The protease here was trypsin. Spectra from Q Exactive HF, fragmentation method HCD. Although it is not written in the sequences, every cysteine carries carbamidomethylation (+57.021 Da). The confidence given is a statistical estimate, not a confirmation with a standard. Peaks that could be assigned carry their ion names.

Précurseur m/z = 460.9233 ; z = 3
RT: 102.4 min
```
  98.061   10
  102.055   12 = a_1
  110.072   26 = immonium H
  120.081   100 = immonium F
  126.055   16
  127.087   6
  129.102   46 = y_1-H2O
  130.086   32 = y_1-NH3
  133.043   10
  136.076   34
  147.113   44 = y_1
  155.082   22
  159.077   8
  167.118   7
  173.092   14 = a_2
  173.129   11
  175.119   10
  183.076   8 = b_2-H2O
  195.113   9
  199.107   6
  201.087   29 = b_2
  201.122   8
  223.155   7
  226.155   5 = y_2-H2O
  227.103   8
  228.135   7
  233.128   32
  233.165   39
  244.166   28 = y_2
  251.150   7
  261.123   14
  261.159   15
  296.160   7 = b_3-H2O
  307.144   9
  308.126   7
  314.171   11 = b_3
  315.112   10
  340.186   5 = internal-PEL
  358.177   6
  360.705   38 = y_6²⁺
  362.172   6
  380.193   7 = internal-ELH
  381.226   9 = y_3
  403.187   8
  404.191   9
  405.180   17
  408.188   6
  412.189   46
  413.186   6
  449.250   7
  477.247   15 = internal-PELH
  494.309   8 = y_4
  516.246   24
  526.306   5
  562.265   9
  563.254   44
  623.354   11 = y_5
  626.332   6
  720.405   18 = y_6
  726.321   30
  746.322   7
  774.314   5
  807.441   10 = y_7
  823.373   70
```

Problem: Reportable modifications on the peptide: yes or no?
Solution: None to report.

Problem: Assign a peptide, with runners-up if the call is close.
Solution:
#1 EALFLSPELHPK [99%]

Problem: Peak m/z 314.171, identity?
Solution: At m/z 314.171: b_3, corresponding to the first 3 residues (EAL), charge 1+.

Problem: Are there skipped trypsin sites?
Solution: Missed sites: 0.